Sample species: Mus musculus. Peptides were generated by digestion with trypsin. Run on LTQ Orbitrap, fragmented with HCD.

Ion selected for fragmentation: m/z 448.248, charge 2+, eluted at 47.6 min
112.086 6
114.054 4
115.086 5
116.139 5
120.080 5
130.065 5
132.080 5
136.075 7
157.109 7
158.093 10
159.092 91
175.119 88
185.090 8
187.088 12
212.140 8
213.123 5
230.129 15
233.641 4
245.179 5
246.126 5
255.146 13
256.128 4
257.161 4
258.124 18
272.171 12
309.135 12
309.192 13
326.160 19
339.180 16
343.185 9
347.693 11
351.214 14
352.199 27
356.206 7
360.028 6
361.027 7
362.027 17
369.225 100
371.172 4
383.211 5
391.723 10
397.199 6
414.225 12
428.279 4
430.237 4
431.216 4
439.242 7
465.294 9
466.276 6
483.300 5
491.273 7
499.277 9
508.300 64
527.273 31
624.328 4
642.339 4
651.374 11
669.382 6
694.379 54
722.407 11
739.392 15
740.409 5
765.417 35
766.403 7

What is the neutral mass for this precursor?
894.481 Da, from (m/z − 1.00728) × 2.

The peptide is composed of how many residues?
The peptide is 7 residues long.

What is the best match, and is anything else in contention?
#1 (ac)-AAWRPPR - 0.99

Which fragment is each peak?
m/z 175.119: y1
m/z 272.171: y2
m/z 369.225: y3
m/z 356.206: y5 2+
m/z 391.723: y6 2+
m/z 114.054: b1
m/z 185.090: b2
m/z 371.172: b3
m/z 527.273: b4
m/z 624.328: b5
m/z 157.109: y1-H2O
m/z 158.093: y1-NH3
m/z 255.146: y2-NH3
m/z 351.214: y3-H2O
m/z 352.199: y3-NH3
m/z 508.300: y4-NH3
m/z 694.379: y5-NH3
m/z 347.693: y5-NH3 2+
m/z 765.417: y6-NH3
m/z 383.211: y6-NH3 2+
m/z 499.277: a4
m/z 439.242: parent-H2O 2+
m/z 230.129: int. AW-CO
m/z 258.124: int. AW
m/z 343.185: int. WR
m/z 414.225: int. AWR
m/z 112.086: imm R-NH3
m/z 159.092: imm W

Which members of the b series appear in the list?
b1, b2, b3, b4 and b5.

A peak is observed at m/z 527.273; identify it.
m/z 527.273 is due to b4, that is, the first 4 residues (AAWR), charge 1+.

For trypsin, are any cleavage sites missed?
Zero.

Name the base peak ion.
Peak at m/z 369.225, assigned y3: the last 3 residues (PPR), charge 1+.